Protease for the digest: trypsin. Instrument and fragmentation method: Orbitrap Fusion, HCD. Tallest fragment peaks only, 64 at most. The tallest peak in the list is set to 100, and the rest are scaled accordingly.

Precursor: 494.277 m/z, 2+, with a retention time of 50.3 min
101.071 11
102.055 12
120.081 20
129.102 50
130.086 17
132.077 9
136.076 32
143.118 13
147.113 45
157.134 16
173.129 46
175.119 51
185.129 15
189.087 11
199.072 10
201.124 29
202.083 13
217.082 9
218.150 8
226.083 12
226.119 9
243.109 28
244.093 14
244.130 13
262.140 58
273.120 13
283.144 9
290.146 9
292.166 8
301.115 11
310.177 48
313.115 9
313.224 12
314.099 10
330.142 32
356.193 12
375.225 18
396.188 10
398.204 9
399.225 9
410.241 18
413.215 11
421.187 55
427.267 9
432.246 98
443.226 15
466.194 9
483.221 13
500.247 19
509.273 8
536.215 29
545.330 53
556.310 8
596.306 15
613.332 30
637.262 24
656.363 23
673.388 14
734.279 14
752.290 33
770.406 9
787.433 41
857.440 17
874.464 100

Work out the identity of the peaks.
- y1, 147.113
- y2, 262.140
- y3, 375.225
- y4, 432.246
- y5, 545.330
- y6, 673.388
- y7, 787.433
- y8, 874.464
- b2, 201.124
- b4, 443.226
- b5, 556.310
- b6, 613.332
- y1-H2O, 129.102
- y1-NH3, 130.086
- y2-H2O, 244.130
- y6-NH3, 656.363
- y7-NH3, 770.406
- y8-NH3, 857.440
- b6-NH3, 596.306
- a2, 173.129
- internal-SN, 202.083
- internal-NQ, 243.109
- internal-SNQ, 330.142
- internal-NQL, 356.193
- internal-LGID, 399.225
- internal-NQLG, 413.215
- immonium Q, 101.071

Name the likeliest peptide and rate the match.
ISNQLGIDK
Assignment confidence: 0.99
Not ruled out: -
Further peaks fit a co-eluting peptide: KAINEGIDTDMDR (3+, m/z 493.24): y1 175.119, y2 290.146, b3 313.224, y3 421.187, b4 427.267, y4 536.215, y5 637.262, y6 752.290